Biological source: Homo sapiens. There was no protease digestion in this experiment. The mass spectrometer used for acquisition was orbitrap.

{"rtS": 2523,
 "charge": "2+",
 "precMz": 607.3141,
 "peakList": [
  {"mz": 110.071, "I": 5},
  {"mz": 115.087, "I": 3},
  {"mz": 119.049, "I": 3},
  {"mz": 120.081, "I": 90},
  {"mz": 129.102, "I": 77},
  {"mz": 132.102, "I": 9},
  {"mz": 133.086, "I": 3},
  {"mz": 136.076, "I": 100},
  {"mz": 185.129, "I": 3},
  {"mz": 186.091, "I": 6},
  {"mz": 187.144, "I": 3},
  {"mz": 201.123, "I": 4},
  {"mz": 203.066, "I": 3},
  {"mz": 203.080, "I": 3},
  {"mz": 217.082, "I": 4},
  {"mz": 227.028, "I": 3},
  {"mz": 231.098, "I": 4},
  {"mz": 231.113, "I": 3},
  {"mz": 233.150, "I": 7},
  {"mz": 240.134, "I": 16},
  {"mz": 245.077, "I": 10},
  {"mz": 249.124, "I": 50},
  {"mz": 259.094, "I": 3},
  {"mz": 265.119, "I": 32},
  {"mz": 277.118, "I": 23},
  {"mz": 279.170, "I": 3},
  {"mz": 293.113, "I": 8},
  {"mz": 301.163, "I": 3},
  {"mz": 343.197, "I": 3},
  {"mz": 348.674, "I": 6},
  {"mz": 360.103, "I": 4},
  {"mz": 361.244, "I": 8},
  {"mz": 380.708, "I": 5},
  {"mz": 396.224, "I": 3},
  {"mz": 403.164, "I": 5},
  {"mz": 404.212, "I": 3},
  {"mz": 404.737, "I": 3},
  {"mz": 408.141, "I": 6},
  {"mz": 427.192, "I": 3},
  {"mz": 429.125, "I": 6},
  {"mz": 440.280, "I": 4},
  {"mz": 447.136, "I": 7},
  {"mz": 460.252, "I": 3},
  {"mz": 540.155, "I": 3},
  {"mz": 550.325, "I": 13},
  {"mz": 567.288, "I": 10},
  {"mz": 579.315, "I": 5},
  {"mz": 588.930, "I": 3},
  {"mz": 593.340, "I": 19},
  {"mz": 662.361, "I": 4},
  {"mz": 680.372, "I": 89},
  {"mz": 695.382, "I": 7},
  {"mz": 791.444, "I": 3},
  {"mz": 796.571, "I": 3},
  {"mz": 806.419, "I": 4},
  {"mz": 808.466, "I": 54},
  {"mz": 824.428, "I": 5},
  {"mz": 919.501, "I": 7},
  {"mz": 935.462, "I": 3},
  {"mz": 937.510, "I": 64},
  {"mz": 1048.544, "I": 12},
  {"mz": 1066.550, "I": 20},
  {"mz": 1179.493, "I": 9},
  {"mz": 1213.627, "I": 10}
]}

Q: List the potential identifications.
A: FEEKSGRTFL
Conf.: 0.99

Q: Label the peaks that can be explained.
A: 120.081 -> F immonium | 132.102 -> y(1) | 231.098 -> internal EE-CO | 249.124 -> a(2) | 259.094 -> internal EE | 277.118 -> b(2) | 279.170 -> y(2) | 301.163 -> internal SGR | 396.224 -> y(7)-NH3(2+) | 404.737 -> y(7)(2+) | 460.252 -> y(8)-H2O(2+) | 593.340 -> y(5) | 662.361 -> y(6)-H2O | 680.372 -> y(6) | 791.444 -> y(7)-NH3 | 808.466 -> y(7) | 919.501 -> y(8)-H2O | 935.462 -> b(8) | 937.510 -> y(8) | 1048.544 -> y(9)-H2O | 1066.550 -> y(9) | 1213.627 -> precursor

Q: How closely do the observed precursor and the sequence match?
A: That is an error of -0.2 ppm, since the calculated m/z is 607.3142.